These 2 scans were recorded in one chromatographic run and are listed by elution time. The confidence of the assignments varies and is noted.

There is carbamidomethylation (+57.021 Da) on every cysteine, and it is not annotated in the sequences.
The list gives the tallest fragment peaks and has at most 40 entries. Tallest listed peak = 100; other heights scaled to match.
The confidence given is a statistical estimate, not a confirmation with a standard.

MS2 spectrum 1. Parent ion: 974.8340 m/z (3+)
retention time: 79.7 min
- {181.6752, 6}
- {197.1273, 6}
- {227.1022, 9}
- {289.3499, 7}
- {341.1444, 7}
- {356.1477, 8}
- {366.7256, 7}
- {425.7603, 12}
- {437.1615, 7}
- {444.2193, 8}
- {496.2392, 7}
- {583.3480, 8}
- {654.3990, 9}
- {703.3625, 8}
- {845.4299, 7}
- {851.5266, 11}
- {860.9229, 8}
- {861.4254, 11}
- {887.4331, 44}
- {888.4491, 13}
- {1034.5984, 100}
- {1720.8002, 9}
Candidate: ESAAQSKPKEELEMESIPSPVAPLPTR selected as M+1 - 0.60
Neutral mass: 2921.480 Da (M+1 peak)
Fragment ions: 1034.5984 [y10], 425.7603 [y8²⁺], 654.3990 [y6], 583.3480 [y5], 341.1444 [b4-H2O], 197.1273 [internal PV]

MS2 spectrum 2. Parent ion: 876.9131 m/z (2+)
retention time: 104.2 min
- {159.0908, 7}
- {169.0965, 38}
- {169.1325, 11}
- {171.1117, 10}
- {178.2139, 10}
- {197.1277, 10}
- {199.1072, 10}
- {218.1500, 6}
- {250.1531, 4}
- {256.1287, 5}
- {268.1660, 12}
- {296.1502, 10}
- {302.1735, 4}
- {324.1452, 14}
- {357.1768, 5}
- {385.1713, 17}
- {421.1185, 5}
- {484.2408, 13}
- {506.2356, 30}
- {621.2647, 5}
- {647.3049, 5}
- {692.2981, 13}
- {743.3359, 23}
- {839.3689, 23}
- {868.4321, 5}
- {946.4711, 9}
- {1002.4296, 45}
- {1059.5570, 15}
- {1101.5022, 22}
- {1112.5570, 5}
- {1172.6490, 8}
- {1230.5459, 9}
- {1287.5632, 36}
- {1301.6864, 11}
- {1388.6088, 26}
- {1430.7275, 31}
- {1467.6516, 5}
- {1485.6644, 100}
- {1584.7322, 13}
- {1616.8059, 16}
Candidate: APVPTGEVYFADSFD[Dehydrated]R - 0.50; else APVPTGEVYFADS[Dehydrated]FDR - 0.35
Localization is not certain.
Neutral mass: 1751.812 Da
Fragment ions for the leading candidate: 1485.6644 [y13], 1002.4296 [y8], 169.0965 [b2], 1287.5632 [y11], 506.2356 [y4], 1388.6088 [y12], 743.3359 [y13²⁺], 839.3689 [y7], 1101.5022 [y9], 385.1713 [internal PTGE], 1584.7322 [y14], 692.2981 [y6], 484.2408 [internal PTGEV], 268.1660 [b3], 169.1325 [internal PV-CO], 199.1072 [internal PT], 197.1277 [internal PV], 171.1117 [internal PT-CO], 1230.5459 [y10], 621.2647 [y5], 1467.6516 [y13-H2O], 256.1287 [internal PTG], 647.3049 [internal PTGEVY], 250.1531 [b3-H2O]

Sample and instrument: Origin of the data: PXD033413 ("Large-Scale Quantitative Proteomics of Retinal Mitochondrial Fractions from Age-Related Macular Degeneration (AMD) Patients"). Sample organism: Homo sapiens. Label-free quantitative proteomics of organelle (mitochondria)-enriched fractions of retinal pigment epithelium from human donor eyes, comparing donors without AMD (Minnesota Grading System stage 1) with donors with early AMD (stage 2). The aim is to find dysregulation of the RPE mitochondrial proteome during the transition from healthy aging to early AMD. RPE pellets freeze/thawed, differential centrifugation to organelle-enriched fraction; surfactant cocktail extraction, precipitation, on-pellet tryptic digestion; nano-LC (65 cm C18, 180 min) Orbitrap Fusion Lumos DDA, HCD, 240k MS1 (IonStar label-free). Recorded for this sample: material: retinal pigment epithelium, organelle-enriched fraction; clinical group: no AMD (Minnesota Grading System stage 1). The digest was prepared with trypsin. The measurements were made on Orbitrap Fusion Lumos.